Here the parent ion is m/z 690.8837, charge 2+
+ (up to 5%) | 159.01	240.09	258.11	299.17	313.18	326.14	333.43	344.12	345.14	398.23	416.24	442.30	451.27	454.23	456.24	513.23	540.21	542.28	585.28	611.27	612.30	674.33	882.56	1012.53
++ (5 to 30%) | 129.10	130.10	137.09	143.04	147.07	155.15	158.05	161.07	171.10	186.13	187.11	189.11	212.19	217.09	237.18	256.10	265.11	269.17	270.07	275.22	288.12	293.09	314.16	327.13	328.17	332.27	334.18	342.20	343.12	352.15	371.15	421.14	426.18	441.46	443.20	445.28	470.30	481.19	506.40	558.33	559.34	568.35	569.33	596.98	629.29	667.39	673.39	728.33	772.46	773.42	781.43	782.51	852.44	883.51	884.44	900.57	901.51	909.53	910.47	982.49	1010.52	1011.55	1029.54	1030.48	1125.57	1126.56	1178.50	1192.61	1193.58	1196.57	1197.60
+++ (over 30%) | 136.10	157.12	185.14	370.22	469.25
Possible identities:
* AIADTGANVVVTGGK[+8.0142], 99%
Modified residues: a heavy SILAC label on K15 | Elemental formula: C52[13C]6H101N15[15N]2O21 | Theoretical neutral mass: 1379.7500 Da | Precursor error: +2.1 ppm | Bond coverage: 13 of 14 | Protein match: T-complex protein 1 subunit theta (CCT8, P50990) | Residues: 282-296 | Taxon: Homo sapiens | Order not fixed by the main ion series: A1-I2
Annotated peaks: 155.15 (y1); 212.19 (y2); 269.17 (y3); 370.22 (y4); 469.25 (y5); 568.35 (y6); 667.39 (y7); 334.18 (y7^2); 781.43 (y8); 852.44 (y9); 909.53 (y10); 1010.52 (y11); 1125.57 (y12); 1196.57 (y13); 185.14 (b2); 256.10 (b3); 371.15 (b4); 1011.55 (b11); 352.15 (y4-H2O); 451.27 (y5-H2O); 454.23 (b5-H2O); 157.12 (a2); 470.30 (y5 iso1); 569.33 (y6 iso1); 782.51 (y8 iso1); 910.47 (y10 iso1); 1012.53 (b11 iso1); 1126.56 (y12 iso1); 1197.60 (y13 iso1)

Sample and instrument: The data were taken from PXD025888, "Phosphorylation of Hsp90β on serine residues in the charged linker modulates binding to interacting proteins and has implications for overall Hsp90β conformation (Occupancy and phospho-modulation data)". The analysed material came from Homo sapiens. The instrument in this experiment was Orbitrap Fusion. Fragments were measured at unit resolution, so match them within 0.5 m/z.